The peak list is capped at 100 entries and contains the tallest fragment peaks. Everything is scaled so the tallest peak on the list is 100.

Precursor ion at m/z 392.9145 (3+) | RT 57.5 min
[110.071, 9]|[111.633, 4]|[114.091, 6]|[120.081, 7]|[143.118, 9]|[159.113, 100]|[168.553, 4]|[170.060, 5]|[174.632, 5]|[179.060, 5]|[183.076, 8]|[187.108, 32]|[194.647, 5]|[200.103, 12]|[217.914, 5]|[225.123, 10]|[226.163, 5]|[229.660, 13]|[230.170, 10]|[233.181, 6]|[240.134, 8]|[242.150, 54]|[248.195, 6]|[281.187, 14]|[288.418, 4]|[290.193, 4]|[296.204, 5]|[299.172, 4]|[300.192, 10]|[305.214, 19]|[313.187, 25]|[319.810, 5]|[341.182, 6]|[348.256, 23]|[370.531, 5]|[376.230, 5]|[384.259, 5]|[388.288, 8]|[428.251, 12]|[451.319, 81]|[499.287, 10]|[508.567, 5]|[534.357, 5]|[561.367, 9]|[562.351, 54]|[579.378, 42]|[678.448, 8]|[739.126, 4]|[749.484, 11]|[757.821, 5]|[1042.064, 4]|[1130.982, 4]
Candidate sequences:
  SVLQAVQK[+304.2071] [50%]
  SVIQAVQK[+304.2071] [50%]
I/L variants: identical fragment masses.
Observed mass: 1175.722 Da
Peak labels (best match): [(159.11, "a2"), (187.11, "b2"), (200.10, "int. QA"), (226.16, "y1^2+"), (242.15, "int. LQ"), (290.19, "y2^2+"), (299.17, "int. QAV"), (300.19, "b3"), (305.21, "tag ion"), (313.19, "int. LQA"), (428.25, "b4"), (451.32, "y1"), (499.29, "b5"), (561.37, "y2-18"), (562.35, "y2-17"), (579.38, "y2"), (678.45, "y3"), (749.48, "y4")]

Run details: The sample comes from Rattus norvegicus. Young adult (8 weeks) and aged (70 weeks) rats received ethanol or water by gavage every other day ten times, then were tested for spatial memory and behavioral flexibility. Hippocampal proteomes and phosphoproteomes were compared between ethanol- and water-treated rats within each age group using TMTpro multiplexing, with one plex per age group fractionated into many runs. Sample details: material: hippocampus; time: aged (70 weeks old at start); extract: phosphopeptide enrichment; tmt mix: ethanol gavage and water gavage rats; fraction: 4. Digestion: trypsin. The instrument in this experiment was Q Exactive HF.